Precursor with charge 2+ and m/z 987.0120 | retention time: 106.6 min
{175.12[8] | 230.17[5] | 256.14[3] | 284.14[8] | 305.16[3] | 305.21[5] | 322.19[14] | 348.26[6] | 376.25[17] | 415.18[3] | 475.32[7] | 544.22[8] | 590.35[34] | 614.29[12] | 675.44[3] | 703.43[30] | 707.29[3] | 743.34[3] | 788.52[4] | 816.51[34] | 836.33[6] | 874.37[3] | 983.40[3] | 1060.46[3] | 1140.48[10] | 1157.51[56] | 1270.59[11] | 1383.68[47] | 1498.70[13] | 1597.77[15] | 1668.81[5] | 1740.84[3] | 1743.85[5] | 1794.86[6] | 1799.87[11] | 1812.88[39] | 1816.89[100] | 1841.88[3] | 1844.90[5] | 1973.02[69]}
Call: (+304.21)-AVDLIPWMEYEFR
Chance of being right: 0.99
Molecular formula: C87[13C]7H138N18[15N]2O24S
Theoretical neutral mass: 1972.0089 Da
Error: +0.3 ppm
Cleavages seen: 11 of 12
Taxon: Rattus norvegicus
Precursor neutral mass: 1972.009 Da
Order not fixed by the main ion series: Y10-E11
Identified fragments:
- y1, 175.12
- internal-PW-28, 256.14
- internal-PW, 284.14
- y2-17, 305.16
- whole tag, 305.21
- y2, 322.19
- a1, 348.26
- b1, 376.25
- internal-PWM, 415.18
- b2, 475.32
- internal-PWME, 544.22
- b3, 590.35
- y4, 614.29
- a4, 675.44
- b4, 703.43
- internal-PWMEY, 707.29
- y5, 743.34
- a5, 788.52
- b5, 816.51
- internal-PWMEYE, 836.33
- y6, 874.37
- y7, 1060.46
- y8-17, 1140.48
- y8, 1157.51
- y9, 1270.59
- y10, 1383.68
- y11, 1498.70
- y12, 1597.77
- parent, 1973.02

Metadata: Taxon: Rattus norvegicus. The proteins had been digested by trypsin. Data acquired on Q Exactive HF.